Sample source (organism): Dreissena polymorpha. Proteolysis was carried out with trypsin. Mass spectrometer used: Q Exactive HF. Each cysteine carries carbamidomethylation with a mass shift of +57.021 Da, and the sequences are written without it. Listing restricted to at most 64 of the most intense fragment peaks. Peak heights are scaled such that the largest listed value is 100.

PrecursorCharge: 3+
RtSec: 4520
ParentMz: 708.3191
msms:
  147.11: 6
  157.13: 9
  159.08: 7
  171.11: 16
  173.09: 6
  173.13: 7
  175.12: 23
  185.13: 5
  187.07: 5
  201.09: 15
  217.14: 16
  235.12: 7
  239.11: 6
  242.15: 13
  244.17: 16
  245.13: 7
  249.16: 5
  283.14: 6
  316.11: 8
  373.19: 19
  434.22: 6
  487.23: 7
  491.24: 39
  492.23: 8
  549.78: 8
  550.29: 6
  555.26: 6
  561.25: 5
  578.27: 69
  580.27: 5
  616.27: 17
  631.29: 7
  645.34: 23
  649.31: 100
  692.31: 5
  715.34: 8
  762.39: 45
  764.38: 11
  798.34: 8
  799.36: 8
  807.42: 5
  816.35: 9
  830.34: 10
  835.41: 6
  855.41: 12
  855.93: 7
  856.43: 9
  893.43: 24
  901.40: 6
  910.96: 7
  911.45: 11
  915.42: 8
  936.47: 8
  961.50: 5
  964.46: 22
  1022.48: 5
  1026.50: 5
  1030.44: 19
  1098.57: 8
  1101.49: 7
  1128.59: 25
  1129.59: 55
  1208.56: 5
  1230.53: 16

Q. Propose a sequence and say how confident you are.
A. EAPFQNEVDAEMLASGCVR (confidence 90%)

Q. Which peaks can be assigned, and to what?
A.
157.13 internal LA-CO
159.08 internal AS
173.09 a2
175.12 y1
185.13 internal LA
187.07 internal DA
201.09 b2
217.14 internal PF-CO
245.13 internal PF
316.11 internal DAE
373.19 y7-NH3^2
434.22 y3
487.23 internal PFQN
491.24 y4
555.26 b5-H2O
561.25 y5-NH3
578.27 y5
631.29 y6-H2O
649.31 y6
715.34 internal PFQNEV
762.39 y7
798.34 b7-H2O
816.35 b7
893.43 y8
915.42 b8
1022.48 y9
1030.44 b9
1101.49 b10
1230.53 b11

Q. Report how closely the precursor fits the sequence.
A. A theoretical m/z of 708.3226 puts the error at -4.9 ppm.

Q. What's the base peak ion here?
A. m/z 649.31, ion y6, the last 6 residues (ASGCVR), charge 1+.

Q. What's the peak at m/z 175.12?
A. m/z 175.12 is assigned as y1, that is, the last residue (R), charge 1+.

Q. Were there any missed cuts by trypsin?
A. No.